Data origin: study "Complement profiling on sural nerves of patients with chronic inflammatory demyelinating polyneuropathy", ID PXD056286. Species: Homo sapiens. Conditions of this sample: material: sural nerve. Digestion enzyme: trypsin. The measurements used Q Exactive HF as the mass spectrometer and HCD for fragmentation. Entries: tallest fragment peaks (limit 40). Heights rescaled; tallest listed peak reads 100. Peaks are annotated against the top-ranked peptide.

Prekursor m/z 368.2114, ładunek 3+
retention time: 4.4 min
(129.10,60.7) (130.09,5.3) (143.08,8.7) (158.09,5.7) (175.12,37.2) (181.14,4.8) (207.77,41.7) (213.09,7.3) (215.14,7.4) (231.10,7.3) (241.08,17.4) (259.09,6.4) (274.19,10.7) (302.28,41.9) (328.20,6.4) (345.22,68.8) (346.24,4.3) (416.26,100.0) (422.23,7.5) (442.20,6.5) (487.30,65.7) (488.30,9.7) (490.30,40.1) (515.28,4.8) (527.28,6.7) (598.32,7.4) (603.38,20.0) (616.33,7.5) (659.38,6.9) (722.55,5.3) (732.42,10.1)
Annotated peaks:
175.12,y1 +R
274.19,y2 +V
345.22,y3 +A
416.26,y4 +A
487.30,y5 +A
659.38,y7 +TA
616.33,b6
158.09,y1-NH3
328.20,y3-NH3
527.28,b5-H2O
598.32,b6-H2O
143.08,int AA
Peptide: LKSDTAAAAVR (98%)
Chemical formula: C46H83N15O16 | Calculated monoisotopic mass: 1101.6142 Da | Bonds covered: 6 of 10 | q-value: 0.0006 | Protein: Ubiquitin-like modifier-activating enzyme 1 (UBA1, P22314) | Position in protein: 527-537 | Neutral mass: 1101.612 Da | Order not shown by the fragments: L1-D4, T5-A6